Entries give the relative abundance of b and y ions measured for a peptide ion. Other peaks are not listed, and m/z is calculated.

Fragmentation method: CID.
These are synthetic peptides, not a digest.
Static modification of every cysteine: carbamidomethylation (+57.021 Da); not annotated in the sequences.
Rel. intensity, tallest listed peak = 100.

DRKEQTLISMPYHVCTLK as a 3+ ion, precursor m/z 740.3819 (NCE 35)
[260.197]=3.00 "y2+"
[261.141]=2.00 "y4++"
[272.135]=2.00 "b2+"
[361.245]=3.00 "y3+"
[379.205]=6.00 "y6++"
[400.230]=2.00 "b3+"
[436.235]=6.00 "b7++"
[460.737]=3.00 "y7++"
[492.777]=11.00 "b8++"
[509.263]=35.01 "y8++"
[521.275]=10.00 "y4+"
[529.273]=5.00 "b4+"
[536.293]=13.00 "b9++"
[574.783]=16.00 "y9++"
[601.814]=22.00 "b10++"
[618.299]=12.00 "y10++"
[620.344]=15.00 "y5+"
[650.340]=4.00 "b11++"
[657.331]=7.00 "b5+"
[674.841]=15.00 "y11++"
[731.383]=50.00 "y12++"
[731.872]=30.00 "b12++"
[757.403]=13.00 "y6+"
[758.379]=9.00 "b6+"
[781.907]=4.00 "y13++"
[800.401]=15.00 "b13++"
[845.936]=5.00 "y14++"
[849.935]=10.00 "b14++"
[871.463]=13.00 "b7+"
[910.458]=6.00 "y15++"
[920.466]=16.00 "y7+"
[929.951]=3.00 "b15++"
[974.505]=7.00 "y16++"
[980.474]=10.00 "b16++"
[984.547]=15.00 "b8+"
[1017.519]=100.00 "y8+"
[1037.016]=21.00 "b17++"
[1052.556]=2.00 "y17++"
[1071.579]=7.00 "b9+"
[1148.559]=9.00 "y9+"
[1202.620]=18.99 "b10+"
[1235.591]=22.00 "y10+"
[1348.675]=6.00 "y11+"

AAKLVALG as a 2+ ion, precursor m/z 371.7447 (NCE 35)
[143.081]=3.00 "b2+"
[189.123]=10.00 "y2+"
[260.160]=12.00 "y3+"
[271.176]=3.00 "b3+"
[334.229]=100.00 "b7++"
[336.226]=2.00 "y7++"
[359.229]=3.00 "y4+"
[384.261]=3.00 "b4+"
[472.313]=2.00 "y5+"
[483.329]=18.99 "b5+"
[554.366]=34.01 "b6+"
[600.408]=13.00 "y6+"
[667.450]=7.00 "b7+"

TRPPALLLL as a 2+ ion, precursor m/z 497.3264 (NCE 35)
[245.186]=12.00 "y2+"
[258.156]=2.00 "b2+"
[358.270]=2.00 "y3+"
[375.237]=13.00 "b7++"
[431.779]=100.00 "b8++"
[523.299]=1.00 "b5+"
[636.383]=4.00 "b6+"
[736.497]=4.00 "y7+"
[749.467]=29.00 "b7+"
[862.551]=6.00 "b8+"

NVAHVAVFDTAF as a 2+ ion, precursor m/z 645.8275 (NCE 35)
[237.123]=6.00 "y2+"
[338.171]=4.00 "y3+"
[346.198]=4.00 "b7++"
[419.732]=1.00 "b8++"
[422.215]=1.00 "b4+"
[453.198]=11.00 "y4+"
[477.246]=3.00 "b9++"
[503.753]=2.00 "y9++"
[521.283]=4.00 "b5+"
[527.769]=45.00 "b10++"
[539.272]=2.00 "y10++"
[563.288]=100.00 "b11++"
[588.806]=6.00 "y11++"
[592.320]=12.00 "b6+"
[600.266]=26.00 "y5+"
[691.389]=42.99 "b7+"
[699.335]=7.00 "y6+"
[770.372]=2.00 "y7+"
[838.457]=32.01 "b8+"
[869.440]=2.00 "y8+"
[953.484]=13.00 "b9+"
[1006.499]=1.00 "y9+"
[1054.532]=15.00 "b10+"
[1077.536]=6.00 "y10+"
[1125.569]=9.00 "b11+"

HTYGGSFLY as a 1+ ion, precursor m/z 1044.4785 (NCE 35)
[402.177]=3.00 "b3+"
[459.199]=3.00 "b4+"
[516.220]=4.00 "b5+"
[603.252]=8.00 "b6+"
[643.309]=2.00 "y6+"
[750.321]=27.00 "b7+"
[806.372]=22.00 "y7+"
[863.405]=100.00 "b8+"
[907.420]=5.00 "y8+"

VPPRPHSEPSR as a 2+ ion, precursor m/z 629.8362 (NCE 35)
[294.181]=3.00 "b3+"
[359.204]=83.01 "y3+"
[405.199]=11.00 "y7++"
[450.282]=23.00 "b4+"
[450.738]=7.00 "b8++"
[488.246]=3.00 "y4+"
[531.776]=16.00 "y9++"
[542.780]=4.00 "b10++"
[575.278]=7.00 "y5+"
[580.302]=52.00 "y10++"
[684.394]=4.00 "b6+"
[712.337]=3.00 "y6+"
[771.426]=4.00 "b7+"
[809.390]=52.00 "y7+"
[900.469]=100.00 "b8+"
[965.491]=9.00 "y8+"
[1084.553]=7.00 "b10+"

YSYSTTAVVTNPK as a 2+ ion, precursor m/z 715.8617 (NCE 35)
[244.166]=27.54 "y2+"
[251.103]=8.70 "b2+"
[358.208]=56.54 "y3+"
[414.166]=5.80 "b3+"
[415.243]=8.70 "y8++"
[459.256]=55.08 "y4+"
[501.198]=13.05 "b4+"
[509.282]=2.90 "y10++"
[558.325]=100.00 "y5+"
[590.814]=20.29 "y11++"
[602.246]=11.60 "b5+"
[634.330]=4.35 "y12++"
[657.393]=91.31 "y6+"
[703.293]=10.14 "b6+"
[728.430]=65.23 "y7+"
[774.330]=15.94 "b7+"
[829.478]=85.50 "y8+"
[873.399]=24.63 "b8+"
[930.525]=49.27 "y9+"
[972.467]=14.49 "b9+"
[1017.557]=60.89 "y10+"
[1073.515]=36.23 "b10+"
[1180.621]=27.54 "y11+"
[1187.558]=42.04 "b11+"
[1267.653]=4.35 "y12+"
[1284.611]=4.35 "b12+"